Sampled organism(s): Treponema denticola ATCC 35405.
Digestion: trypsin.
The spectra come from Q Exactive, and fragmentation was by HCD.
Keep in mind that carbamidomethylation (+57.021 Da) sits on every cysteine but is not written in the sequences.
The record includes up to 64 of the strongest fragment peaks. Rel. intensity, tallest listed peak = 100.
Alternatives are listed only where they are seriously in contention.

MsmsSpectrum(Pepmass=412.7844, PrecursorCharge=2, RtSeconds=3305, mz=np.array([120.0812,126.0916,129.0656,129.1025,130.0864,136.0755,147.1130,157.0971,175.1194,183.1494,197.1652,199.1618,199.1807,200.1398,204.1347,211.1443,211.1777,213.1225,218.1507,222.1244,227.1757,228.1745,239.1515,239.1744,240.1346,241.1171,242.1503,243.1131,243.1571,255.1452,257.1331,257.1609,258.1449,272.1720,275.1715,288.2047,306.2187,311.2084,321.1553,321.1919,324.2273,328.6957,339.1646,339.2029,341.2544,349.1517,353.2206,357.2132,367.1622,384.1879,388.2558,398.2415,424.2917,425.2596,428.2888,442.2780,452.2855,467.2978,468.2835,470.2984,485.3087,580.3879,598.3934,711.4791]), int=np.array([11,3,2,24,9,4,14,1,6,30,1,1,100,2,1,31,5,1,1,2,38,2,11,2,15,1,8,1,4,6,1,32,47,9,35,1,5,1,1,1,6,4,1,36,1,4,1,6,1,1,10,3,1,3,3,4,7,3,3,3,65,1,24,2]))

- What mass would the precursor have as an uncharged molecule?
  Multiplying (m/z − 1.00728) by 2 gives a neutral mass of 823.554 Da.

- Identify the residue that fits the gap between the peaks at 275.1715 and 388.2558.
  Taking the difference yields 113.0843, in agreement with leucine or isoleucine (L/I), residue mass 113.0841.

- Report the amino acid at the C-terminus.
  Lysine [K].

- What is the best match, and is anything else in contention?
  {"IIIPIQK": "firm"}

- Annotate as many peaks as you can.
  y1 (147.11), y2 (275.17), y3 (388.26), y4 (485.31), y4(2+) (243.16), y5 (598.39), y6 (711.48), b2 (227.18), y1-H2O (129.10), y1-NH3 (130.09), y2-H2O (257.16), y2-NH3 (258.14), y4-H2O (467.30), y4-NH3 (468.28), a2 (199.18), IP-CO internal (183.15), IP internal (211.14), IQ internal (242.15), IIP internal (324.23), PIQ internal (339.20), IPIQ internal (452.29)

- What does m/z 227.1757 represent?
  The m/z 227.1757 peak is b2, meaning the first 2 residues (II), charge 1+.

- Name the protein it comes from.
  ABC transporter, permease protein (TDE_0183, Q73RA8), residues 516 to 522.